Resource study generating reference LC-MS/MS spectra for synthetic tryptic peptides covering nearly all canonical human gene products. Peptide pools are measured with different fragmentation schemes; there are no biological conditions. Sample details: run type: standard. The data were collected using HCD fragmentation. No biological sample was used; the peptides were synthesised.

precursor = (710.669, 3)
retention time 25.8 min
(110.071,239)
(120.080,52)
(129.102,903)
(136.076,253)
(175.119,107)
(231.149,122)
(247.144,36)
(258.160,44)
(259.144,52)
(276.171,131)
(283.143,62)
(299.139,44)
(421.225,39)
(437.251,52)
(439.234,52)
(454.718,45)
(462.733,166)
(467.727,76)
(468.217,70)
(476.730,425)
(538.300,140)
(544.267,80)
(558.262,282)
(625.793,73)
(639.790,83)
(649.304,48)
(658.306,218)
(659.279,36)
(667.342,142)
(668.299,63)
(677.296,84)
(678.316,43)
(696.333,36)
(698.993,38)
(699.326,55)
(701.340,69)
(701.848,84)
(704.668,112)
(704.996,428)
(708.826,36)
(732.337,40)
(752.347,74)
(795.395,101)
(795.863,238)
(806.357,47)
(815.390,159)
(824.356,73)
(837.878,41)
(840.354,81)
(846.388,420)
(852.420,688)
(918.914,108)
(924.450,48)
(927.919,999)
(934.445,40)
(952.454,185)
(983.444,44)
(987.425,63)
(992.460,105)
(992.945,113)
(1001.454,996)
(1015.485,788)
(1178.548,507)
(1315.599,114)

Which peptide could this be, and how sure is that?
KFYTSSTHYYGQETYVR
Probability: 0.99
Competing matches: none

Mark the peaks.
175.119 is y1+; 437.251 is y3+; 538.300 is y4+; 667.342 is y5+; 795.395 is y6+; 852.420 is y7+; 1015.485 is y8+; 1178.548 is y9+; 1315.599 is y10+; 658.306 is y10++; 708.826 is y11++; 752.347 is y12++; 795.863 is y13++; 846.388 is y14++; 927.919 is y15++; 1001.454 is y16++; 276.171 is b2+; 439.234 is b3+; 815.390 is b7+; 952.454 is b8+; 476.730 is b8++; 558.262 is b9++; 639.790 is b10++; 668.299 is b11++; 732.337 is b12++; 649.304 is y10-H2O++; 837.878 is y14-NH3++; 918.914 is y15-H2O++; 992.945 is y16-NH3++; 258.160 is b2-H2O+; 259.144 is b2-NH3+; 421.225 is b3-H2O+; 696.333 is b6-H2O+; 934.445 is b8-H2O+; 467.727 is b8-H2O++; 468.217 is b8-NH3++; 704.668 is p-H2O+++; 704.996 is p-NH3+++; 110.071 is imm. H; 120.080 is imm. F; 136.076 is imm. Y

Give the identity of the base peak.
m/z 927.919 is assigned as y15++, that is, the last 15 residues (YTSSTHYYGQETYVR), charge 2+.

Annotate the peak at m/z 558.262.
At m/z 558.262 the ion is b9++, which denotes the first 9 residues (KFYTSSTHY), charge 2+.

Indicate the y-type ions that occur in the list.
y1, y3, y4, y5, y6, y7, y8, y9, y10, y11, y12, y13, y14, y15 and y16.